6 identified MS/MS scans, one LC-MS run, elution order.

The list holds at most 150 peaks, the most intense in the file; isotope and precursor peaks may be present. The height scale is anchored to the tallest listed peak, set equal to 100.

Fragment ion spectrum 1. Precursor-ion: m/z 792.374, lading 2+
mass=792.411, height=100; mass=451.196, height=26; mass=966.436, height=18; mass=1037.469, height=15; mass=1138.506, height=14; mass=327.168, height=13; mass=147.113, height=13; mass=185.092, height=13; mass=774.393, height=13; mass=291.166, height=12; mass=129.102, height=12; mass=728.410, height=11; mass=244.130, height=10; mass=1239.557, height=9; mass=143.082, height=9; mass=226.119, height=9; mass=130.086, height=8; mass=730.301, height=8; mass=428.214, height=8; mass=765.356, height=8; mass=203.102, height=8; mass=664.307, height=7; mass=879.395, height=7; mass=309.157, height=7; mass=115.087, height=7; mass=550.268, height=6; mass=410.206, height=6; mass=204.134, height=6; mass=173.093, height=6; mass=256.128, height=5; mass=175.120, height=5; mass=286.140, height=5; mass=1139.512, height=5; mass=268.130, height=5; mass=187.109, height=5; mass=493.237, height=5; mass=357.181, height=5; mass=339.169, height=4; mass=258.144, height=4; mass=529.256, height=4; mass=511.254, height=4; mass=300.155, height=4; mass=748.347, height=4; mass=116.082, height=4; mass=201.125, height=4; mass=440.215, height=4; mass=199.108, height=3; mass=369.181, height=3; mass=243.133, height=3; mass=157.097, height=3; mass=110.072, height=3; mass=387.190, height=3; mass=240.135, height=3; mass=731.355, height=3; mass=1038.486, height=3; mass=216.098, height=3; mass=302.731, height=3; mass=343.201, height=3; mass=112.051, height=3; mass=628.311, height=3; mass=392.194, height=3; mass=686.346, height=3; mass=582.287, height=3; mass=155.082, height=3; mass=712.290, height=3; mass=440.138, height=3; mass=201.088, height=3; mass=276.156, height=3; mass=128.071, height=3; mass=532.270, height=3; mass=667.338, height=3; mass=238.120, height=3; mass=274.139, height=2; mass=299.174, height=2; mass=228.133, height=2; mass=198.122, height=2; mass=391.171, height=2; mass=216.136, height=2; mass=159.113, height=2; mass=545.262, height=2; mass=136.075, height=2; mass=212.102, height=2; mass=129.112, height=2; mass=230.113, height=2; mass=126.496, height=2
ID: AATTTTASNTNVC[Carbamidomethyl]SGK
ID confidence: 99%
Identified fragments: 451.196 y4, 966.436 y9, 1037.469 y10, 1138.506 y11, 327.168 b4-H2O, 147.113 y1, 185.092 int. TT-H2O, 291.166 y3, 129.102 y1-H2O, 244.130 b3, 1239.557 y12, 143.082 b2, 226.119 b3-H2O, 130.086 y1-NH3, 428.214 b5-H2O, 765.356 y7, 203.102 int. TT, 664.307 y6, 879.395 y8, 115.087 a2, 550.268 y5, 204.134 y2, 173.093 int. AT, 1139.512 y11 M+1, 187.109 y2-NH3, 529.256 b6-H2O, 748.347 y15-NH3++, 216.098 int. NT, 155.082 int. AT-H2O, 274.139 y3-NH3, 216.136 a3

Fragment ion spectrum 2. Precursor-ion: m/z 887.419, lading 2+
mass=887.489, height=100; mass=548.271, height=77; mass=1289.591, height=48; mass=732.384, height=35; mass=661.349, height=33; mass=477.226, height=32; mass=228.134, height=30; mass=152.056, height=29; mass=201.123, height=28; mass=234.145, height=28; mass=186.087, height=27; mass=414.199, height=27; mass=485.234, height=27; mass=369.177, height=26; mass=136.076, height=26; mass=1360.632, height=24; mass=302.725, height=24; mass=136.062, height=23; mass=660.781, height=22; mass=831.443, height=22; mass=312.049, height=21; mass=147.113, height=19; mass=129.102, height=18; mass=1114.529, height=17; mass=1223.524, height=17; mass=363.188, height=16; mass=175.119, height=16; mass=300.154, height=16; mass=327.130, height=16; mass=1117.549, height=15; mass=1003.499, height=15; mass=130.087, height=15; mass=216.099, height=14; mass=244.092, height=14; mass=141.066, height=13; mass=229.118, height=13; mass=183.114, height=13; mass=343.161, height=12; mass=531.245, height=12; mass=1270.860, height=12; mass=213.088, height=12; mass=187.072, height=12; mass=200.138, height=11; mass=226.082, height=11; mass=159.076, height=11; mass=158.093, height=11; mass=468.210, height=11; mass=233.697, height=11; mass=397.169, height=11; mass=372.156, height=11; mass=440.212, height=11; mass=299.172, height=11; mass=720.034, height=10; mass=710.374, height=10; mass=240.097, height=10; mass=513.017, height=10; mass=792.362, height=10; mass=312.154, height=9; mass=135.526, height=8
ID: ADLNAGDNGDVAIANESK
ID confidence: 99%
Identified fragments: 548.271 y5, 1289.591 y13, 732.384 y7, 661.349 y6, 477.226 y4, 228.134 int. LN, 201.123 int. DL-CO, 234.145 y2, 186.087 int. NA, 414.199 b4, 485.234 b5, 1360.632 y14, 831.443 y8, 147.113 y1, 129.102 y1-H2O, 363.188 y3, 300.154 b3, 1117.549 y11, 1003.499 y10, 130.087 y1-NH3, 216.099 int. NE-CO, 244.092 int. NE, 229.118 int. DL, 343.161 int. DLN, 531.245 y5-NH3, 187.072 b2, 200.138 int. LN-CO, 226.082 int. NE-H2O, 159.076 a2, 158.093 int. NA-CO, 468.210 b5-NH3, 397.169 b4-NH3, 299.172 int. LNA

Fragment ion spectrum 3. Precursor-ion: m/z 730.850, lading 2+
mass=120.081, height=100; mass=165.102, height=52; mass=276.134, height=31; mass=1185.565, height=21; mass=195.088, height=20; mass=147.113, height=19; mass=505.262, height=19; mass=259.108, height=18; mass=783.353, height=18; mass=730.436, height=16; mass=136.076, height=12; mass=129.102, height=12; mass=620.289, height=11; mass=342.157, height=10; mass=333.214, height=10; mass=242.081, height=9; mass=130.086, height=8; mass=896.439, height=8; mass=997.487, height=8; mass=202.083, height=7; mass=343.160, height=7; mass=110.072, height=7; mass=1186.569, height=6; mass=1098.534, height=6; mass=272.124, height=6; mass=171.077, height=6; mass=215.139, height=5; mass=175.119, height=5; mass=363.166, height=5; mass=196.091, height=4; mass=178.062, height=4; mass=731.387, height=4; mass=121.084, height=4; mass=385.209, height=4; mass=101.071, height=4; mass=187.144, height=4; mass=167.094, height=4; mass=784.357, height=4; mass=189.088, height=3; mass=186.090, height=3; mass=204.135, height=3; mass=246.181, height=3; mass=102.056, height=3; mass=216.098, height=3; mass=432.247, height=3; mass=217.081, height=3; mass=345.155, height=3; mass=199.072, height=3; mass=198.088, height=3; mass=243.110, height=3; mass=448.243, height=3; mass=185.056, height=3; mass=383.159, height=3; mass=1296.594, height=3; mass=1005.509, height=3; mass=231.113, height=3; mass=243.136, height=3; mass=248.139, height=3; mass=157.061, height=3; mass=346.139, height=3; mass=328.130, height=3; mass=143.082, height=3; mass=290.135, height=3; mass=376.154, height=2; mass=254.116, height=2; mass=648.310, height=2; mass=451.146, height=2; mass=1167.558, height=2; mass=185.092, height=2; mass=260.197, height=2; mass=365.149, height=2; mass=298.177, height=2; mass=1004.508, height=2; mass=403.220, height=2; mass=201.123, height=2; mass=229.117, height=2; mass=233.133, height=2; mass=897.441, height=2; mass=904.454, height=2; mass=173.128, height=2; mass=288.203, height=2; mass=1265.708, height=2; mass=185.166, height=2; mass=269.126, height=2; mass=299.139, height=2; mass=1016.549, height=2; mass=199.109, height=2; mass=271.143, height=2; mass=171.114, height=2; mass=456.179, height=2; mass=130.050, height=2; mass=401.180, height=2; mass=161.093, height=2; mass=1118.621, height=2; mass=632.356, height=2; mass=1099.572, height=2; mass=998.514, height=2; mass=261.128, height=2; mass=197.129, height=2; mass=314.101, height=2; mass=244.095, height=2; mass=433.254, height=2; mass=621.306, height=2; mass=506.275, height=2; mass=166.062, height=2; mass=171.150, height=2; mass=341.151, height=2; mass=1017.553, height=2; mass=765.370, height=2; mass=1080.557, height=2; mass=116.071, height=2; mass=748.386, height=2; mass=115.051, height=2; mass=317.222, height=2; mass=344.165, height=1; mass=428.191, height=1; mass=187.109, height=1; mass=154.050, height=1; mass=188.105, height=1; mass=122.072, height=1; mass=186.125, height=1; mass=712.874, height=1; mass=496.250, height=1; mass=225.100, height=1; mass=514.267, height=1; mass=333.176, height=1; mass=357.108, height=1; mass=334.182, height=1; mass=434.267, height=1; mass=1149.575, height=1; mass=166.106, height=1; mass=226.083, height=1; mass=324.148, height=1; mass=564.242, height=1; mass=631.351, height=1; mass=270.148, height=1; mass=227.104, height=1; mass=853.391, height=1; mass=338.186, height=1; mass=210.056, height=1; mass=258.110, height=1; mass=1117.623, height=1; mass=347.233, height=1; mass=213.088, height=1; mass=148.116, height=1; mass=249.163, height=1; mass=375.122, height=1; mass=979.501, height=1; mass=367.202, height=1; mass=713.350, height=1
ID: FQSTTLYDGDSVK
ID confidence: 99%
Identified fragments: 120.081 immonium F, 276.134 b2, 1185.565 y11, 147.113 y1, 505.262 y5, 259.108 b2-NH3, 783.353 y7, 136.076 immonium Y, 129.102 y1-H2O, 620.289 y6, 333.214 y3, 130.086 y1-NH3, 896.439 y8, 997.487 y9, 1186.569 y11 M+1, 1098.534 y10, 272.124 int. STT-H2O, 171.077 int. ST-H2O, 215.139 int. TL, 363.166 b3, 121.084 immonium F M+1, 101.071 immonium Q, 187.144 int. TL-CO, 784.357 y7 M+1, 189.088 int. ST, 246.181 y2, 216.098 int. QS, 345.155 b3-H2O, 198.088 int. QS-H2O, 448.243 y4, 248.139 a2, 346.139 b3-NH3, 290.135 int. STT, 648.310 y12-H2O++, 451.146 int. YDGD, 1167.558 y11-H2O, 403.220 int. STTL, 897.441 y8 M+1, 161.093 int. ST-CO, 197.129 int. TL-H2O, 187.109 int. SV, 188.105 int. QS-CO, 148.116 y1 M+1

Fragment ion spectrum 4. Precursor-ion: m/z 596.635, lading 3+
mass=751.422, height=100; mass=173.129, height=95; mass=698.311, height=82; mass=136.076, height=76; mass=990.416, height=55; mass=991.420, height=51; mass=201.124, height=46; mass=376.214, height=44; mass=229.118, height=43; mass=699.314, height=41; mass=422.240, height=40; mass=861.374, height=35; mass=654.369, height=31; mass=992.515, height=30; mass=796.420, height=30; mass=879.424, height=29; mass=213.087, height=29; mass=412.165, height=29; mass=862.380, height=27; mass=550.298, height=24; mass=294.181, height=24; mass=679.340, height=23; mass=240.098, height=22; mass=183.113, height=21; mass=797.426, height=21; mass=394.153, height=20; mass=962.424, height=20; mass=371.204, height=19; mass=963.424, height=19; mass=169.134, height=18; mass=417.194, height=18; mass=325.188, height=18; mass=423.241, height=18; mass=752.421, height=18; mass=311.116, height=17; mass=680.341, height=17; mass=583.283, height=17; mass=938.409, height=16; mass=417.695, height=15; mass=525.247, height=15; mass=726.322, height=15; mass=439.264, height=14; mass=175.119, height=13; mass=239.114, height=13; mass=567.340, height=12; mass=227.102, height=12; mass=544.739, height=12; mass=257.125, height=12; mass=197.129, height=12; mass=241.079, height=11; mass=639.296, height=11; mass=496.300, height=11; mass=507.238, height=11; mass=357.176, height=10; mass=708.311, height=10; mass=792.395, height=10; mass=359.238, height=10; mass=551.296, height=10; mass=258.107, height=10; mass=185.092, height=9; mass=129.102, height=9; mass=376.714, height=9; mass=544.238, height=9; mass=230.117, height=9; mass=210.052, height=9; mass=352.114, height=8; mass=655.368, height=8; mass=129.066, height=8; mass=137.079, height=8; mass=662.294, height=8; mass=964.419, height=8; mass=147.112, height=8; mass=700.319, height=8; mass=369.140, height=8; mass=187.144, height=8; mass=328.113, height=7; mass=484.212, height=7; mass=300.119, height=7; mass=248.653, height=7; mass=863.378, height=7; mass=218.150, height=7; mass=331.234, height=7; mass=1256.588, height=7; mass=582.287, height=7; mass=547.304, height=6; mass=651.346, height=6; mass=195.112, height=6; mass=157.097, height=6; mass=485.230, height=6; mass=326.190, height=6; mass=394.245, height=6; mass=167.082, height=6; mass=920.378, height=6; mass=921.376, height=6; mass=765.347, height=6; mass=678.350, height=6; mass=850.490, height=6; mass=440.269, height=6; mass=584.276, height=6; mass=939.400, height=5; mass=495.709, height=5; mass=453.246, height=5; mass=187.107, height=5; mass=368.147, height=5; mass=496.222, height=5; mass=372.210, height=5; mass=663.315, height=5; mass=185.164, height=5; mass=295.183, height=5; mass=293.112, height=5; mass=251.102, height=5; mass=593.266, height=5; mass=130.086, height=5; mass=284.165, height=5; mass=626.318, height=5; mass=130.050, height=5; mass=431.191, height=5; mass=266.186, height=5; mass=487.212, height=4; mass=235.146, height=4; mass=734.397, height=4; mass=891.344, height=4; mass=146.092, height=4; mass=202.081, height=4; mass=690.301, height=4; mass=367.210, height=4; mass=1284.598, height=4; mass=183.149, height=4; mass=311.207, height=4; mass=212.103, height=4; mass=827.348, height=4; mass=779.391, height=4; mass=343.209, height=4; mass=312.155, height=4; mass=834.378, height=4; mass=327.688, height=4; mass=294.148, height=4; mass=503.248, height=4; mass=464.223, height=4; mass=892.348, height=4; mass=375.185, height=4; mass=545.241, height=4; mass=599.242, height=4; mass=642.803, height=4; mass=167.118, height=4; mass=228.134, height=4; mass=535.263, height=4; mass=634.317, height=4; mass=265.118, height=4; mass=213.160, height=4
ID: [Acetyl]-MHTINSPDVPSAHAIR
ID confidence: 99%
Identified fragments: 751.422 y7, 376.214 y7++, 654.369 y6, 412.165 b3, 394.153 b3-H2O, 752.421 y7 M+1, 311.116 b2, 938.409 b8, 525.247 b4, 726.322 b6, 175.119 y1, 567.340 y5, 639.296 b5, 496.300 y4, 507.238 b4-H2O, 708.311 b6-H2O, 359.238 y3, 376.714 y7++ M+1, 655.368 y6 M+1, 300.119 int. SPD, 248.653 y4++, 920.378 b8-H2O, 921.376 b8-NH3, 850.490 y8, 293.112 b2-H2O, 734.397 y7-NH3, 367.210 y7-H2O++, 312.155 int. PDV, 327.688 y6++, 464.223 int. PSAHA
Probably mixed in: VDRPDDYEPPVQQEV, charge 3, m/z 595.95; its peaks: 371.204 b3, 375.185 y3, 503.248 y4, 583.283 b5, 698.311 b6, 796.420 y7, 861.374 b7, 990.416 b8

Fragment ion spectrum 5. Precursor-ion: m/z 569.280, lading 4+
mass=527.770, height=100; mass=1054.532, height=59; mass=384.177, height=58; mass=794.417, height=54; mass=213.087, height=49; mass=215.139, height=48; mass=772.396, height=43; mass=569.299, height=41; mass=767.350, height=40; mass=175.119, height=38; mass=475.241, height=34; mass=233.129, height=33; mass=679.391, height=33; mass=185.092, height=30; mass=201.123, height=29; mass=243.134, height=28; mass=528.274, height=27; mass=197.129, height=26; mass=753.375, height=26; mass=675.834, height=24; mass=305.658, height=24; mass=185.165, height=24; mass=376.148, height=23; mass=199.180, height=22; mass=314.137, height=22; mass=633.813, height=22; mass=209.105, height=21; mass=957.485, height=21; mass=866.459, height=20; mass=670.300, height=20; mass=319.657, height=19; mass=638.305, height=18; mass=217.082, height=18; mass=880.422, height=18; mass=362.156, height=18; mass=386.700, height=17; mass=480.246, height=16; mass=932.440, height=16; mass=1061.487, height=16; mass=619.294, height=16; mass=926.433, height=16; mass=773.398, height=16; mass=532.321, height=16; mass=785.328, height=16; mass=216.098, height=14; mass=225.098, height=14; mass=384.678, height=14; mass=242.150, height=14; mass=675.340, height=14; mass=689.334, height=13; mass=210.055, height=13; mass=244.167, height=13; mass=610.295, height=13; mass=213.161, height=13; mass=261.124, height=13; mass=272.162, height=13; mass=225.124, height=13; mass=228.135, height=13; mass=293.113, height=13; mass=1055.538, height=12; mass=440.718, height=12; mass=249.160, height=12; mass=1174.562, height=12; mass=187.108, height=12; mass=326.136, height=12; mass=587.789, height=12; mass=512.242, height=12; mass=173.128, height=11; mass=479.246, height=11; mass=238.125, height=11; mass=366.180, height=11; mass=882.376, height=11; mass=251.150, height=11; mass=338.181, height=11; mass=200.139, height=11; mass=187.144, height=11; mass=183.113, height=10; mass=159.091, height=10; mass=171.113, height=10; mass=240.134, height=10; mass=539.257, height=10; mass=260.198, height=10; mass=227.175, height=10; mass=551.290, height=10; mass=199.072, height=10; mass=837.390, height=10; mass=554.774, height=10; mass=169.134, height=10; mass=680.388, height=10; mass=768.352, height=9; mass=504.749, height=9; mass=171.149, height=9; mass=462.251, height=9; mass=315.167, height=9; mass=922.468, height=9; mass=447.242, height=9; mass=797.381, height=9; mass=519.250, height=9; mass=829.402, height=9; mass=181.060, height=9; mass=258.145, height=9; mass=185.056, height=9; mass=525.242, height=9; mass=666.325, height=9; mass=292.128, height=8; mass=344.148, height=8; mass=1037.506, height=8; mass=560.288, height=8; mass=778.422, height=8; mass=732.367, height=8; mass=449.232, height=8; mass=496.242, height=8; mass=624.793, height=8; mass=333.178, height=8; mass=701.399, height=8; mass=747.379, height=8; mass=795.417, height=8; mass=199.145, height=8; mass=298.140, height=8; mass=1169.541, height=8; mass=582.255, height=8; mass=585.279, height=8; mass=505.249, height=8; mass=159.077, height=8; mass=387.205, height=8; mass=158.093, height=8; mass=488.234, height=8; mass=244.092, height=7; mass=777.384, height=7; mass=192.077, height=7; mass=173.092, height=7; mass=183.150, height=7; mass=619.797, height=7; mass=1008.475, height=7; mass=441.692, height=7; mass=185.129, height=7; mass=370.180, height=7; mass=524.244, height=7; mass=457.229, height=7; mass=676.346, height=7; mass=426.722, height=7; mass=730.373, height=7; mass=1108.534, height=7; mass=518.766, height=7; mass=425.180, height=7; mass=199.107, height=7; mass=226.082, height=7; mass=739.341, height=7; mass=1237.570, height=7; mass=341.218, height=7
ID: HSHLYELQPDPYDFTQRK
ID confidence: 99%
Identified fragments: 527.770 y8++, 1054.532 y8, 384.177 b6++, 794.417 y6, 767.350 b6, 475.241 b4, 679.391 y5, 528.274 y8++ M+1, 376.148 int. DPY, 633.813 y10++, 957.485 y7, 319.657 b5++, 638.305 b5, 880.422 b7, 362.156 b3, 532.321 y4, 225.098 b2, 384.678 b6++ M+1, 689.334 y11-NH3++, 1055.538 y8 M+1, 440.718 b7++, 479.246 y7++, 238.125 b4++, 338.181 int. SHL, 768.352 b6 M+1, 504.749 b8++, 519.250 y8-NH3++, 344.148 b3-H2O, 1037.506 y8-NH3, 496.242 b8-NH3++, 795.417 y6 M+1, 585.279 y9++, 505.249 b8++ M+1, 777.384 y6-NH3, 457.229 b4-H2O, 518.766 y8-H2O++

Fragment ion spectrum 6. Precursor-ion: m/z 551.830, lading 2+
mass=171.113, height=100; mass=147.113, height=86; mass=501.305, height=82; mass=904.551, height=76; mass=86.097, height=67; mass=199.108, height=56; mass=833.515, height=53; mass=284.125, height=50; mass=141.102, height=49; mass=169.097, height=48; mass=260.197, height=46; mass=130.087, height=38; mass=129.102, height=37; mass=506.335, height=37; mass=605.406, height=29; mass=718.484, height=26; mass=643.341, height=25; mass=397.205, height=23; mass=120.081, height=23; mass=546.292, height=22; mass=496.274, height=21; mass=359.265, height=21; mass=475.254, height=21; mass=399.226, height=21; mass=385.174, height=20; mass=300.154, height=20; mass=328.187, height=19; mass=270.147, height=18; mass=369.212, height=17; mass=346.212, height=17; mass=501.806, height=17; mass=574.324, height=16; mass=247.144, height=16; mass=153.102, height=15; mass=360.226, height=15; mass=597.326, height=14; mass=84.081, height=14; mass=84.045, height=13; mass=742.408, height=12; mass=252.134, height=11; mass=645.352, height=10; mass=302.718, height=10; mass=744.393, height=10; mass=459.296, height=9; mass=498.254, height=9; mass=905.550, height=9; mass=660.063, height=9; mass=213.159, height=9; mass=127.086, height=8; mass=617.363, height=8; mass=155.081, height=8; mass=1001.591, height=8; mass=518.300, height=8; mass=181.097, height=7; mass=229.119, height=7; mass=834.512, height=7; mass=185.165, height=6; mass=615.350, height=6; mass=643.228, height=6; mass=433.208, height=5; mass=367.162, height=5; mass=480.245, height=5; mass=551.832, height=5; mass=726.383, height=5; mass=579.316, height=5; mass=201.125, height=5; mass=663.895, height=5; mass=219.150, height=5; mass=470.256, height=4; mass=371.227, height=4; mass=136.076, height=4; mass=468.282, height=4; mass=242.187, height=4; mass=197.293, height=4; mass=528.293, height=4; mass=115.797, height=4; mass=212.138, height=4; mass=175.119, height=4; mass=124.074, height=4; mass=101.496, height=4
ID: TPADIVFVIK
ID confidence: 99%
Identified fragments: 171.113 a2, 147.113 y1, 501.305 y9++, 904.551 y8, 86.097 immonium L/I, 199.108 b2, 833.515 y7, 284.125 int. PAD, 141.102 int. PA-CO, 169.097 int. PA, 260.197 y2, 130.087 y1-NH3, 129.102 y1-H2O, 506.335 y4, 605.406 y5, 718.484 y6, 643.341 int. PADIVF, 397.205 int. PADI, 120.081 immonium F, 496.274 int. PADIV, 359.265 y3, 475.254 int. DIVF, 399.226 int. ADIV, 385.174 b4, 300.154 int. ADI, 328.187 int. DIV, 270.147 b3, 346.212 int. VFV, 501.806 y9++ M+1, 247.144 int. VF, 360.226 int. IVF, 597.326 b6, 84.081 immonium K-NH3, 252.134 b3-H2O, 744.393 b7, 459.296 int. IVFV, 498.254 b5, 905.550 y8 M+1, 213.159 int. IV, 1001.591 y9, 181.097 b2-H2O, 229.119 int. DI, 834.512 y7 M+1, 185.165 int. IV-CO, 367.162 b4-H2O, 480.245 b5-H2O, 551.832 parent++, 726.383 b7-H2O, 579.316 b6-H2O, 201.125 int. DI-CO, 219.150 int. VF-CO, 242.187 y2-H2O

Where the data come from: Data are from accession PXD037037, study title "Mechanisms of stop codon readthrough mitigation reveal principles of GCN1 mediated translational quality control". Organisms in this study: Caenorhabditis elegans and Homo sapiens. Protein digestion was performed with trypsin. Acquisition details: instrument Q Exactive HF, fragmentation HCD.